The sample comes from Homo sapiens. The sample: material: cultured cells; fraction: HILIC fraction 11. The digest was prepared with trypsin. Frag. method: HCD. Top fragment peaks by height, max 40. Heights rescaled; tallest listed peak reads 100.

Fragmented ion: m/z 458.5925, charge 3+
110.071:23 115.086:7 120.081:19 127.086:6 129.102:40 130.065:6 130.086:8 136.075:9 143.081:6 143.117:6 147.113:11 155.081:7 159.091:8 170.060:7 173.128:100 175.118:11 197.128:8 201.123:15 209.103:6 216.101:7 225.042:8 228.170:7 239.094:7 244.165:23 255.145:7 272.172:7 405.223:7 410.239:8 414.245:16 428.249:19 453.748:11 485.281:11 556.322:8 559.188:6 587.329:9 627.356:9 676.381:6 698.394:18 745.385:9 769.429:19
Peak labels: 110.071 immonium H, 115.086 internal AA-CO, 127.086 internal GP-CO, 143.081 internal AA, 155.081 internal GP, 173.128 a2, 175.118 y1, 201.123 b2, 209.103 internal HA, 255.145 y2-NH3, 272.172 y2, 405.223 internal GPLH, 414.245 y4, 453.748 y10 2+, 485.281 y5, 556.322 y6, 587.329 y13 2+, 627.356 y7, 676.381 b7, 698.394 y8, 769.429 y9
Proposed peptide: SLGPLHAAAAAAAPR
Certainty: firm
Runners-up: none
PTMs: none
Monoisotopic mass: 1372.7575 Da
Precursor mass error: -1.4 ppm
Matched intensity: 59%
Source protein: Homeobox protein Nkx-2.4 (NKX2-4, Q9H2Z4)
Residues the ladder does not order: S1-L2, G3-L5